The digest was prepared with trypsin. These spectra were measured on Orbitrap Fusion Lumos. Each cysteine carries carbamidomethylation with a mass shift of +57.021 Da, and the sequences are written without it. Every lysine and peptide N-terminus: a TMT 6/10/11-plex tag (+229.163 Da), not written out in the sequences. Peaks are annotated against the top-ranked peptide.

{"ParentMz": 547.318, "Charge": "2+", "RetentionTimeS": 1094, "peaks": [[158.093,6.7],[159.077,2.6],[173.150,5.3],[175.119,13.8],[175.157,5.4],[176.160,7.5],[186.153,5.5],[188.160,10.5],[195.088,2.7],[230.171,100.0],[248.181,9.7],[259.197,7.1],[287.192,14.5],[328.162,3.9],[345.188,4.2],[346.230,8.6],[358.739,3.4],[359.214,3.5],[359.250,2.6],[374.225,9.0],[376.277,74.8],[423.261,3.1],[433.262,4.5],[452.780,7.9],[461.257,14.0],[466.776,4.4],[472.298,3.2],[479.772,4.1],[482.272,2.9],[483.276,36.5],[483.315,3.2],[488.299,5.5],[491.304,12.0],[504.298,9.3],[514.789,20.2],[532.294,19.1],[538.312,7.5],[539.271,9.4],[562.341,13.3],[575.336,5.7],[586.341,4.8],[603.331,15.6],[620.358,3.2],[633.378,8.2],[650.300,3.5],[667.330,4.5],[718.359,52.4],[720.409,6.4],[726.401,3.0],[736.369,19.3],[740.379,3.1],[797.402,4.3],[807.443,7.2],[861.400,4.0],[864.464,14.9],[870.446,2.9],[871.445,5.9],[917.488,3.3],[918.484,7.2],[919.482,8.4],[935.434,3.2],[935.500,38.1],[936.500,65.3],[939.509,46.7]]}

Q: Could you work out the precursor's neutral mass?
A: Applying (m/z − 1.00728) × 2 yields 1092.621 Da.

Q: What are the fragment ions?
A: 230.171 -> whole tag | 259.197 -> a_1 | 287.192 -> b_1 | 346.230 -> a_2 | 359.250 -> y_1-NH3 | 374.225 -> b_2 | 376.277 -> y_1 | 433.262 -> a_3 | 461.257 -> b_3 | 491.304 -> y_2 | 504.298 -> a_4 | 532.294 -> b_4 | 538.312 -> prec-H2O++ | 562.341 -> y_3 | 575.336 -> a_5 | 603.331 -> b_5 | 633.378 -> y_4 | 718.359 -> b_6 | 720.409 -> y_5 | 807.443 -> y_6

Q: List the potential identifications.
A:
#1 GSSAADK - 0.99